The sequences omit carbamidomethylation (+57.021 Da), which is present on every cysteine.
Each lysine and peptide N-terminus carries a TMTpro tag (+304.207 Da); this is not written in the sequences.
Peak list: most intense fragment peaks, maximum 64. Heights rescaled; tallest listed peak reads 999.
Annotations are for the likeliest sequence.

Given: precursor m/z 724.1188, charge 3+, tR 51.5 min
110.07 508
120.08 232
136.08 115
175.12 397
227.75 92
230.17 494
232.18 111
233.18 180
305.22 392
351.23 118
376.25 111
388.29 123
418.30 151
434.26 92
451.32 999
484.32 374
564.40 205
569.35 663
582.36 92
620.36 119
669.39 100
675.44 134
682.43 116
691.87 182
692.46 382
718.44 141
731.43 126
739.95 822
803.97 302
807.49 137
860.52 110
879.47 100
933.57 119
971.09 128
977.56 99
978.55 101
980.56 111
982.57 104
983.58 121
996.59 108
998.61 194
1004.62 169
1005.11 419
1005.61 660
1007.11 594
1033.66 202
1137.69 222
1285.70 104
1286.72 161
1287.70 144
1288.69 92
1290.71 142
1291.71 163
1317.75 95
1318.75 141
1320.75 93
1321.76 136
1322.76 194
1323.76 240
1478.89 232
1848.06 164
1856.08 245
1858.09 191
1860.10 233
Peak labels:
451.32,y1 +K
564.40,y2 +L
692.46,y3 +Q
807.49,y4 +D
1033.66,y6 +LL
1137.69,b4
569.35,b4^2
682.43,b6^2 +LL
1478.89,b7 +D
739.95,b7^2
803.97,b8^2 +Q
860.52,b9^2 +L
675.44,y3-17
731.43,b7-17^2
718.44,precursor-17^3
305.22,cleaved tag
Potential peptides:
* RKEDLLDQLK (confidence 0.99)
Elemental formula: C78[13C]21H171N19[15N]6O27 | Theoretical neutral mass: 2169.3303 Da | Precursor mass error: +2.0 ppm | Cleavages seen: 5 of 9 | Taxon: Homo sapiens | Precursor neutral mass: 2169.335 Da | Order not fixed by the main ion series: R1-D4

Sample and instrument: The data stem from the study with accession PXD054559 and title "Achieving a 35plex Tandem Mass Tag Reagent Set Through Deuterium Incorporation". Taxonomy: Homo sapiens. Experimental condition: material: cells. Proteolytic enzyme: trypsin. Peptide fragmentation: HCD.